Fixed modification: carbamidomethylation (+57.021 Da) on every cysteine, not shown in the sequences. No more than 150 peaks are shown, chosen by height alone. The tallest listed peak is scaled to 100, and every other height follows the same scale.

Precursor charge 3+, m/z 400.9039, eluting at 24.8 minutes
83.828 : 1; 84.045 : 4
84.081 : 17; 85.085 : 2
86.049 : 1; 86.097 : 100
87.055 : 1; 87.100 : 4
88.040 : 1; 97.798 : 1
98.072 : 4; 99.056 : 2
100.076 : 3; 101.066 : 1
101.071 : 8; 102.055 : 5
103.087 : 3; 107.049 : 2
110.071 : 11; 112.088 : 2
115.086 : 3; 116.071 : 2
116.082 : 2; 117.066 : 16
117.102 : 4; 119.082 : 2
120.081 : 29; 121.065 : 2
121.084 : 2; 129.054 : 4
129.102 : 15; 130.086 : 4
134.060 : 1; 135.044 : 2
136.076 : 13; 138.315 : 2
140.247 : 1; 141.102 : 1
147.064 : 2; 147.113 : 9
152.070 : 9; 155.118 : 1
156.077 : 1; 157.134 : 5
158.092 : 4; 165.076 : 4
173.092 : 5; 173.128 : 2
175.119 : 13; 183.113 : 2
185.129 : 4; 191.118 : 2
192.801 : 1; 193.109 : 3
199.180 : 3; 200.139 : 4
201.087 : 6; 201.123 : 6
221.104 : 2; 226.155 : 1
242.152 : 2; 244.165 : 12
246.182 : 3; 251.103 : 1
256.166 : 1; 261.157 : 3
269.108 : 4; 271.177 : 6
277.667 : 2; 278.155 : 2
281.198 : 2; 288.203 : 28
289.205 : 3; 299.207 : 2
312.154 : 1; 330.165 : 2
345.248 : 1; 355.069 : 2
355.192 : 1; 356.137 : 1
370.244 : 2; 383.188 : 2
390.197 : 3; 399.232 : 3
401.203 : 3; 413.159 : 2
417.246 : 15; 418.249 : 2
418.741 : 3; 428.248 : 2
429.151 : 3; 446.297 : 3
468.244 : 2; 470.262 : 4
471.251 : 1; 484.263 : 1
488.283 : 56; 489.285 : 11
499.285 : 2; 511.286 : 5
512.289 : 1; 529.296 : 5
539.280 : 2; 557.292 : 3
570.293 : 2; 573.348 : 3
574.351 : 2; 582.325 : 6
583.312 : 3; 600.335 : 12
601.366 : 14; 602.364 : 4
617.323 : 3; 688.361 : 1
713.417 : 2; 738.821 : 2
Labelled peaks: 175.119 y1 +R | 288.203 y2 +L | 417.246 y3 +E | 488.283 y4 +A | 601.366 y5 +I | 200.139 b2 +AK | 299.207 b3 +V | 428.248 b4 +E | 529.296 b5 +T | 600.335 b6 +A | 713.417 b7 +I | 158.092 y1-NH3 | 271.177 y2-NH3 | 399.232 y3-H2O | 471.251 y4-NH3 | 183.113 b2-NH3 | 281.198 b3-H2O | 141.102 b3-H2O^2 | 511.286 b5-H2O | 582.325 b6-H2O | 583.312 b6-NH3 | 157.134 AI-CO internal | 173.092 TA internal | 185.129 AI internal | 201.087 AE internal | 256.166 AIA internal | 312.154 VET-H2O internal | 330.165 VET internal | 401.203 VETA internal | 84.045 Imm-E-H2O | 84.081 Imm-K-NH3 | 86.097 Imm-L/I | 102.055 Imm-E | 112.088 Imm-R-NH3 | 85.085 Imm-K-NH3 iso1 | 87.100 Imm-L/I iso1 | 289.205 y2 iso1 | 418.249 y3 iso1 | 489.285 y4 iso1 | 512.289 b5-H2O iso1 | 602.364 y5 iso1
Assignment: AKVETAIAELR - 0.99
Mods: none
Chemical formula: C52H93N15O17
Calculated mass: 1199.6874 Da
Error: +2.1 ppm
Intensity explained: 58%
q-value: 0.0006
Protein match: Chaperone protein DnaK (dnaK, E6MK02)
Position in protein: 535-545
Protein's organism: Pseudoramibacter alactolyticus
Observed mass: 1199.690 Da
Order not fixed by the main ion series: A1-K2

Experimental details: Species listed for the study: Anaerostipes caccae and Pseudoramibacter alactolyticus. Mid-exponential cell pellets lysed by bead beating in deoxycholate/B-PER, TCA precipitation, reduction/alkylation, trypsin digestion, C18 tip cleanup; label-free nanoLC-MS/MS on Q Exactive, C18, positive mode, Top10 DDA. Recorded for this sample: material: cells; time: mid-exponential phase. Proteins were subjected to digestion with trypsin. Spectra were recorded on Q Exactive using HCD fragmentation.